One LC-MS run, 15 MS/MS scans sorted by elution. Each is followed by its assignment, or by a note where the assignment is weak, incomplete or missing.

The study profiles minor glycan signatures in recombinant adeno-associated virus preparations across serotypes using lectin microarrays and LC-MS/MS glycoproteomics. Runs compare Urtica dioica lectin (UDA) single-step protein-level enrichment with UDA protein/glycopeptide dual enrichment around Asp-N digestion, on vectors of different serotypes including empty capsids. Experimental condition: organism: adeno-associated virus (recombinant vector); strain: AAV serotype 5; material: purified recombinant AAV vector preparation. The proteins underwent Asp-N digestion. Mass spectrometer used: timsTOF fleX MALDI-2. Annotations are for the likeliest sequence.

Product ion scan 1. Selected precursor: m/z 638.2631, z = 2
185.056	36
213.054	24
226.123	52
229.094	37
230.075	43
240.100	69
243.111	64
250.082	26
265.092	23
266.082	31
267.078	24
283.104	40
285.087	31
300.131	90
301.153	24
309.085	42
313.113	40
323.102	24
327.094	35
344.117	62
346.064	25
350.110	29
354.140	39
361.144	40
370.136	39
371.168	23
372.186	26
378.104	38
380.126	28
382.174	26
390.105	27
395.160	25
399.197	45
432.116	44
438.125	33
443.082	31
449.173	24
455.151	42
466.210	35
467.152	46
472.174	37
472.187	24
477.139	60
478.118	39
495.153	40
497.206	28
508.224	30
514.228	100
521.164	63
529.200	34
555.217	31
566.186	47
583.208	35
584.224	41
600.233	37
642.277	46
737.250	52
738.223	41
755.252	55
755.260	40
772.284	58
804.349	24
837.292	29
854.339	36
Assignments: y10 at 804.349 | b2 +DN at 230.075 | b3 +N at 344.117 | b4 +Q at 472.174 | b5 +G at 529.200 | b6 +A at 600.233 | b8 +DG at 772.284 | b3-NH3 at 327.094 | b4-NH3 at 455.151 | b6-NH3 at 583.208 | b8-NH3 at 755.260 | int NQGA at 371.168
Likeliest peptide: DNNQGADGVGNASG
Estimated confidence: good

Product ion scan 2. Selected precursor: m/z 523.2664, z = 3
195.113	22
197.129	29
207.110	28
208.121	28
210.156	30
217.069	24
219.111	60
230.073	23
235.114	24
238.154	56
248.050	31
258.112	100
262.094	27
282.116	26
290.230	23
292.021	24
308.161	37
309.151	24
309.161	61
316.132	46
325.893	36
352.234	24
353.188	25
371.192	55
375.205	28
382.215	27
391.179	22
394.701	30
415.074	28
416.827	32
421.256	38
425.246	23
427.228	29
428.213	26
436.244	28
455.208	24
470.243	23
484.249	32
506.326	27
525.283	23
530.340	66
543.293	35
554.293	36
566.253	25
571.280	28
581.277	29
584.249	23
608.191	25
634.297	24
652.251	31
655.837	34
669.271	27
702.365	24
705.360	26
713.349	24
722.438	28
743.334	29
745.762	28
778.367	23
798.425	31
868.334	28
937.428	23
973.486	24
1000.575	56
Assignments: y5 at 530.340 | y9 at 1000.575 | y11^2+ +YM(ox) at 655.837 | b3 +DAA at 258.112 | b8^2+ at 455.208
Likeliest peptide: DAAYM(ox)NKVELQAKA
Estimated confidence: good

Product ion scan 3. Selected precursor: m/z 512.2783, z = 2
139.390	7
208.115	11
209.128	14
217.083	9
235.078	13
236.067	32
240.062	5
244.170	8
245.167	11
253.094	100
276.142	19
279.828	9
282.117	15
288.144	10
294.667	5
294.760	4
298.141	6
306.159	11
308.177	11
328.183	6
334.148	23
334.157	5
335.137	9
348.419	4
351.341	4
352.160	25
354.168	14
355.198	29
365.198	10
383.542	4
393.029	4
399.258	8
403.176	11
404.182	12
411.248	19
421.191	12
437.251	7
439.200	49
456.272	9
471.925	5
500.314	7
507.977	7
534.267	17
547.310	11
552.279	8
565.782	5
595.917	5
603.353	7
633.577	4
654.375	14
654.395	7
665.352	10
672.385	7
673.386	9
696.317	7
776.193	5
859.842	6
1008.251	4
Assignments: y2 +PK at 244.170 | y6 at 672.385 | b2 +DH at 253.094 | b3 +V at 352.160 | b4 +S at 439.200 | b5 +I at 552.279 | y3-H2O at 355.198 | y6-H2O at 654.375 | y6-NH3^2+ at 328.183 | b3-H2O at 334.148 | b4-H2O at 421.191 | b5-H2O at 534.267 | int VSIV at 399.258 | int HVSI at 437.251
Likeliest peptide: DHVSIVEPK
Estimated confidence: firm

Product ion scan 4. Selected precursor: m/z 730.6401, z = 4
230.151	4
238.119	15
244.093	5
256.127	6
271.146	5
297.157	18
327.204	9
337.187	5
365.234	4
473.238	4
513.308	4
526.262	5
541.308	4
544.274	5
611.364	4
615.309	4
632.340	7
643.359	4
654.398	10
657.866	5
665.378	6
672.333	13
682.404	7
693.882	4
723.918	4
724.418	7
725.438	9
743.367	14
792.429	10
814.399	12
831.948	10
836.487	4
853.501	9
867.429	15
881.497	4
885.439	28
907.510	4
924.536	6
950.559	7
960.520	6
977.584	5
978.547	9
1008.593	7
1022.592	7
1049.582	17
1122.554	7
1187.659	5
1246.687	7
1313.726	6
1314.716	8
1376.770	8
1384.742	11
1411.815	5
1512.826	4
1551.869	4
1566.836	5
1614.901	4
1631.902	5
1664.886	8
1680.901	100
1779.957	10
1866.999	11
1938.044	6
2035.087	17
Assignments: y12 at 1313.726 | y13 +A at 1384.742 | y14 +Q at 1512.826 | y15^2+ +A at 792.429 | y16 +P at 1680.901 | y17 +V at 1779.957 | y18 +S at 1866.999 | y19 +A at 1938.044 | y20 +P at 2035.087 | b2 +DQ at 244.093 | b4 +TK at 473.238 | b5 +A at 544.274 | b6 +Q at 672.333 | b7 +A at 743.367 | b8 +A at 814.399 | b9 +A at 885.439 | y6-NH3 at 615.309 | y15-NH3 at 1566.836 | y16-H2O^2+ at 831.948 | y17-H2O^2+ at 881.497 | y19-H2O^2+ at 960.520 | b5-H2O at 526.262 | b9-H2O at 867.429 | b12-H2O at 1122.554 | int TK at 230.151 | int PAS-H2O at 238.119 | int PAS at 256.127 | int PAQ at 297.157 | int PTK at 327.204 | int PKRTQ at 611.364 | int PKRTQA at 682.404
Likeliest peptide: DQTKAQAAAPASVPAQAPKRTQAPTKASE
Estimated confidence: firm

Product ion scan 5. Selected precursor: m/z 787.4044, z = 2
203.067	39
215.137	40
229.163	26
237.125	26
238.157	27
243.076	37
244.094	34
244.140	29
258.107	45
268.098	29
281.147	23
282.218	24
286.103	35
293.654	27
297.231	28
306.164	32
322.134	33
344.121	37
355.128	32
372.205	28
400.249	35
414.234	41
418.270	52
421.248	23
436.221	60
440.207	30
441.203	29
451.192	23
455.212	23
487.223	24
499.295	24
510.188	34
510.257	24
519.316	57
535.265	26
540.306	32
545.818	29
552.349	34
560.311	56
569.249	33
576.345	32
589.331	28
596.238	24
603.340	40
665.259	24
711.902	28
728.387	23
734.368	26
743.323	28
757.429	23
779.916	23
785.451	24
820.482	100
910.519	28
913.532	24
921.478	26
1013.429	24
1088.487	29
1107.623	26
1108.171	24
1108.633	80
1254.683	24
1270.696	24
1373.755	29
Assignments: y4 at 418.270 | y5 +T at 519.316 | y8 +STL at 820.482 | y11 +SLS at 1107.623 | y12 +Y at 1270.696 | b2 +DS at 203.067 | b3-H2O at 286.103 | b14-NH3^2+ at 734.368
Likeliest peptide: DSTYSLSSTLTLSKA
Estimated confidence: good

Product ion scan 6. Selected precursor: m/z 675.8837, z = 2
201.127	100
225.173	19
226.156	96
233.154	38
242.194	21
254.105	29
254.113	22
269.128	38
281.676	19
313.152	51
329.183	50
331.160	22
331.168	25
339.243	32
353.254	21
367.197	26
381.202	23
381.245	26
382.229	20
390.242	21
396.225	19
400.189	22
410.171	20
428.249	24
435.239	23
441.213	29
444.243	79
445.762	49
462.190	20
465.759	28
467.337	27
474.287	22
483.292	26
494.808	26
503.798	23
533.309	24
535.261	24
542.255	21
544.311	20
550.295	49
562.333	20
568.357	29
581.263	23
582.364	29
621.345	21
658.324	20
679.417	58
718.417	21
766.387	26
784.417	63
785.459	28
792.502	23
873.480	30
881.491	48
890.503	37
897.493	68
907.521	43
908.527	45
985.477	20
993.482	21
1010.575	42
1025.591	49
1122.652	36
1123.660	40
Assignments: y9 at 1025.591 | y10 +P at 1122.652 | b5 at 582.364 | b8 +M(ox)AP at 897.493 | b9 +L at 1010.575 | a2 at 201.127 | y10 13C at 1123.660
Likeliest peptide: DLPKKM(ox)APLQPP
Estimated confidence: good

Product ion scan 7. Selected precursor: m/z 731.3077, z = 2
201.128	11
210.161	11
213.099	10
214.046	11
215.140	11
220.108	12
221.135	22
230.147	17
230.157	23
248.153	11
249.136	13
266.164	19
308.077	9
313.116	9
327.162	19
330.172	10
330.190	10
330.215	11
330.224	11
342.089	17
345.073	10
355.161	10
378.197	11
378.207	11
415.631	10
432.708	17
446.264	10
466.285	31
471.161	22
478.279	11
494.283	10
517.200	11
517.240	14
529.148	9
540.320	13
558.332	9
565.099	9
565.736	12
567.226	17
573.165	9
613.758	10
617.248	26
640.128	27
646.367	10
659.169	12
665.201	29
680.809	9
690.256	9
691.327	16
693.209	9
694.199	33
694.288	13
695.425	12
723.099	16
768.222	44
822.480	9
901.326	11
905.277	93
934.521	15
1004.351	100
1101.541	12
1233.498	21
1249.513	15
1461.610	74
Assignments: y2 +HG at 213.099 | y5 +EC[+45.9877]C[+45.9877] at 640.128 | y6 +K at 768.222 | y7 +H at 905.277 | y8 +V at 1004.351 | y10 +TK at 1233.498 | y10^2+ at 617.248 | b3 +DLT at 330.172 | b7 at 822.480 | b10 +EC[+45.9877]C[+45.9877] at 1249.513 | precursor at 1461.610 | int EC[+45.9877]C[+45.9877]H at 565.099
Likeliest peptide: DLTKVHKEC[+45.9877]C[+45.9877]HG
Estimated confidence: good

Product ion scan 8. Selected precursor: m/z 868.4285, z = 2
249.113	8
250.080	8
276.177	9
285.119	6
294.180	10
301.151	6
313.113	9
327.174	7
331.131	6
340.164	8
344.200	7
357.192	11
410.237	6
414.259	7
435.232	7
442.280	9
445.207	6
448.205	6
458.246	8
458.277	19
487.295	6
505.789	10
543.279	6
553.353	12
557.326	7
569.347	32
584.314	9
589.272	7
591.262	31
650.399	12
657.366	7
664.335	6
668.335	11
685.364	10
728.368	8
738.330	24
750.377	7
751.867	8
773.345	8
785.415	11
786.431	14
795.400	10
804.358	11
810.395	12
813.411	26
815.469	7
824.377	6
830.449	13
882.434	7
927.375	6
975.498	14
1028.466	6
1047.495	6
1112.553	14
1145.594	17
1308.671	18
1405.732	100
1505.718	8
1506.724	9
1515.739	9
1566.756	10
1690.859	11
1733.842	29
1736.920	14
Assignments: y6 at 591.262 | y7 +F at 738.330 | y10 +FKV at 1112.553 | y12 +PV at 1308.671 | y13 +P at 1405.732 | b10 at 1145.594 | b3-H2O at 313.113 | b8-NH3 at 882.434 | int PPV at 294.180 | int PPVFK at 569.347
Likeliest peptide: DSQPPVFKVFPGSTTE
Estimated confidence: good

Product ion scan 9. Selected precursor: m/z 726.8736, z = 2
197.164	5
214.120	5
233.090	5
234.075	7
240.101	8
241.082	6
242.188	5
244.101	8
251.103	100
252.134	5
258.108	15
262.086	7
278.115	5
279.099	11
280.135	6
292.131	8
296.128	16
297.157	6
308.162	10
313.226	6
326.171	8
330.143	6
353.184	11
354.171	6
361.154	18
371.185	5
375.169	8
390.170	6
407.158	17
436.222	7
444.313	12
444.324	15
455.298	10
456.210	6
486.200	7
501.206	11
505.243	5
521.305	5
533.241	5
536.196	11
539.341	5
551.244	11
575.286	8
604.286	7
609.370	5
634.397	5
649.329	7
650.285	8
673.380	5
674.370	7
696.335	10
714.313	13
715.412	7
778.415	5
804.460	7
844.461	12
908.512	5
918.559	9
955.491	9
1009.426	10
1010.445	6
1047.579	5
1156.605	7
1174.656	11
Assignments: y4 at 444.313 | y7 +M(ox)NV at 804.460 | y10 +QEL at 1174.656 | b2 +DY at 279.099 | b3 +Q at 407.158 | b4 +E at 536.196 | b8 at 1009.426 | a2 at 251.103 | int M(ox)NV at 361.154 | int LM(ox)N at 375.169 | int ELM(ox) at 390.170 | int NVKL at 455.298
Likeliest peptide: DYQELM(ox)NVKLAL
Estimated confidence: good

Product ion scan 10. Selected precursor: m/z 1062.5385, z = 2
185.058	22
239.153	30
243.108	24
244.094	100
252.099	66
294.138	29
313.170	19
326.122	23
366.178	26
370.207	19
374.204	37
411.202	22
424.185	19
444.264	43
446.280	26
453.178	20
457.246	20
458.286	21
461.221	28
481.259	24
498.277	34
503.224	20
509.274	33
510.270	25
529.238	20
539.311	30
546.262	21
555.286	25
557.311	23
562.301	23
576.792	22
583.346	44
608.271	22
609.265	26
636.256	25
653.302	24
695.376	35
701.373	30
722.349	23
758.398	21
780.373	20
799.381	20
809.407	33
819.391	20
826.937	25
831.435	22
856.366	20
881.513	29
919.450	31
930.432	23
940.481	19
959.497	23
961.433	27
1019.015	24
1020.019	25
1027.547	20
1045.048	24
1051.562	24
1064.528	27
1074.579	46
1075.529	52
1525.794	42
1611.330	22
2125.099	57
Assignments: y4 at 509.274 | y6 +SV at 695.376 | y7 +N at 809.407 | y13 at 1525.794 | b2 +DQ at 244.094 | b8 at 961.433 | y8-H2O at 919.450 | b7-H2O at 780.373
Likeliest peptide: DQIQNAQYLLQNSVKQYA
Estimated confidence: good

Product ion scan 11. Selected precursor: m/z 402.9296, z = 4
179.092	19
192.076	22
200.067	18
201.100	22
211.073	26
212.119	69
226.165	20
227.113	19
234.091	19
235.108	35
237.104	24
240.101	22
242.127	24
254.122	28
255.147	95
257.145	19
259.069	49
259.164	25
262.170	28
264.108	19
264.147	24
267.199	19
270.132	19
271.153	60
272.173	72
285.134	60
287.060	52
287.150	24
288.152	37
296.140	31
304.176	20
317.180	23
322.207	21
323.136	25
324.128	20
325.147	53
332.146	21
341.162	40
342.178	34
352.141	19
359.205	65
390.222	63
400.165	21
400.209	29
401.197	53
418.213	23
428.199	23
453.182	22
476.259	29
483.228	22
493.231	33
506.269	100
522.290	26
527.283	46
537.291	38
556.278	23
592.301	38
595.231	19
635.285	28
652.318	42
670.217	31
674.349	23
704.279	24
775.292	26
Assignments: y2 +PR at 272.173 | y3 +S at 359.205 | y4 +F at 506.269 | y2-NH3 at 255.147 | y3-NH3 at 342.178 | y6-NH3 at 775.292 | b5-NH3^2+ at 332.146 | a2 at 235.108
Likeliest peptide: DFNRFHC[+45.9877]HFSPR
Estimated confidence: good

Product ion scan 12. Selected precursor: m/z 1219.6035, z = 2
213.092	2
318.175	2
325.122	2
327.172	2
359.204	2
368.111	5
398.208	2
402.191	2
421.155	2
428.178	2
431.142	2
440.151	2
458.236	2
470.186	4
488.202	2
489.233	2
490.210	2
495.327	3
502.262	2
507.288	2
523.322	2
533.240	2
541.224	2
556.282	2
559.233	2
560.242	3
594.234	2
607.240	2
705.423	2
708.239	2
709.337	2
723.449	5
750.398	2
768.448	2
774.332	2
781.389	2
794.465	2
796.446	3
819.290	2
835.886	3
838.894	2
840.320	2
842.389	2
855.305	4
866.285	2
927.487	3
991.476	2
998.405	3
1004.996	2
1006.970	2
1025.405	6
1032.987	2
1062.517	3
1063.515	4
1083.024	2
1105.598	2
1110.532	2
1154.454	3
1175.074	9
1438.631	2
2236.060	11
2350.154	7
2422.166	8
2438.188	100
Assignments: b4 at 488.202 | b5 +A at 559.233 | b6 +C[+45.9877] at 708.239 | b7 +F at 855.305 | b9 +AV at 1025.405 | b10 +E at 1154.454 | b20^2+ at 1083.024 | b21 +A at 2236.060 | b22^2+ +L at 1175.074 | b4-H2O at 470.186 | b5-H2O at 541.224
Likeliest peptide: DDKEAC[+45.9877]FAVEGPKLVVSTQTALA
Estimated confidence: good

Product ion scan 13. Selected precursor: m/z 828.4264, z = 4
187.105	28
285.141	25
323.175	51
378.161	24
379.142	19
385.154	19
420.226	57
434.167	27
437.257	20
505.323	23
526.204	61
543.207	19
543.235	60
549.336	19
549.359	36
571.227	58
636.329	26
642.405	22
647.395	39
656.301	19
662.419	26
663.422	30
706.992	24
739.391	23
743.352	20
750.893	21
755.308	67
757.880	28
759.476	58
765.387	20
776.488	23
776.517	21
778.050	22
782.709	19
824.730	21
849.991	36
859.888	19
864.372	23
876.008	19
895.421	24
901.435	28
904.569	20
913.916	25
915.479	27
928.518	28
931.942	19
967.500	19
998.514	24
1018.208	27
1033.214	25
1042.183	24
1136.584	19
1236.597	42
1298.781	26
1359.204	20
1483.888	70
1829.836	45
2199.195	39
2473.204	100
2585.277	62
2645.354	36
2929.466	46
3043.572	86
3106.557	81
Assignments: y2 +PA at 187.105 | y21 at 2199.195 | b4 at 434.167 | b5 +H at 571.227 | b7 +PS at 755.308 | b7^2+ at 378.161 | b17^2+ at 913.916 | b23^2+ at 1236.597 | b23^3+ at 824.730 | b24 +I at 2585.277 | b29^3+ at 1042.183 | b29-H2O at 3106.557 | int PPQIL at 549.336 | int PPQILI at 662.419
Likeliest peptide: DGNFHPSPLM(ox)GGFGMKHPPPQILIKNTPVPA
Estimated confidence: tentative
Also possible: DGNFHPSPLMGGFGM(ox)KHPPPQILIKNTPVPA, tentative
The fragments leave the site open.

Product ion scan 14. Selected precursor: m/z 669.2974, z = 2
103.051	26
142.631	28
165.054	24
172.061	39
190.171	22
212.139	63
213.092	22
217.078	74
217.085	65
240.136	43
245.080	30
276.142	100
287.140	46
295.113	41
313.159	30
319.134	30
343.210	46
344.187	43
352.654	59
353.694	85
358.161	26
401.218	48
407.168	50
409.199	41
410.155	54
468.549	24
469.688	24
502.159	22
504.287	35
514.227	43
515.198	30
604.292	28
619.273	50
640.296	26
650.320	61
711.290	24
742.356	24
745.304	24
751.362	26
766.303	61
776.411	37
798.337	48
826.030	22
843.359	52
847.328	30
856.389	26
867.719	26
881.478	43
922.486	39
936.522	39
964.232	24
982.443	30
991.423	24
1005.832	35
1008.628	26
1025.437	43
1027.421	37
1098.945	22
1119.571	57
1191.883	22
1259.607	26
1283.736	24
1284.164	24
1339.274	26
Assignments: y2 +FF at 313.159 | b2 +DE at 245.080 | b3 +I at 358.161 | b5 +NF at 619.273 | b6 +M(ox) at 766.303 | b8 +KM at 1025.437 | a2 at 217.085
Likeliest peptide: DEINFM(ox)KMFF
Estimated confidence: tentative
Also possible: DEINFMKM(ox)FF, tentative
The fragments leave the site open.

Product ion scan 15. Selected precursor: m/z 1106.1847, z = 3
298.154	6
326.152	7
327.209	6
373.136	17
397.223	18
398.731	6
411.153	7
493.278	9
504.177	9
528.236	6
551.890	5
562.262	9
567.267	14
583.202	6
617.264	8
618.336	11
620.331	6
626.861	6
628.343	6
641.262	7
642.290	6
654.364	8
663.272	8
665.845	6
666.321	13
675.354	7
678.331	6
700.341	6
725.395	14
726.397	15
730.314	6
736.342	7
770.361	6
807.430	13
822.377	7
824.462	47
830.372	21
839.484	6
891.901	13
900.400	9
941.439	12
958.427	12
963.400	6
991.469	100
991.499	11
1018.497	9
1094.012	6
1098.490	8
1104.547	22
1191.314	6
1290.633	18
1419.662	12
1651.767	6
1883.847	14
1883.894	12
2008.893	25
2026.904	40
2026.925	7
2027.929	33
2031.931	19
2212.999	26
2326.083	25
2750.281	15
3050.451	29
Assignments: y5 at 567.267 | y6 +V at 666.321 | y9 +PNN at 991.469 | y10 +I at 1104.547 | y11 +W at 1290.633 | y12 +E at 1419.662 | b3 +DEQ at 373.136 | b4 +M at 504.177 | b5 +L at 617.264 | b7 +NV at 830.372 | b8 +Q at 958.427 | b14 at 1651.767 | b17 +FVE at 2026.925 | b18 +W at 2212.999 | b19 +I at 2326.083 | b23 at 2750.281 | b26 +KTA at 3050.451 | b13-NH3^2+ at 736.342 | b17-H2O at 2008.893 | b18-NH3^2+ at 1098.490 | int WIP at 397.223 | int FVEW at 562.262
Likeliest peptide: DEQMLNVQNKNSSYFVEWIPNNVKTAVC[+45.9877]
Estimated confidence: good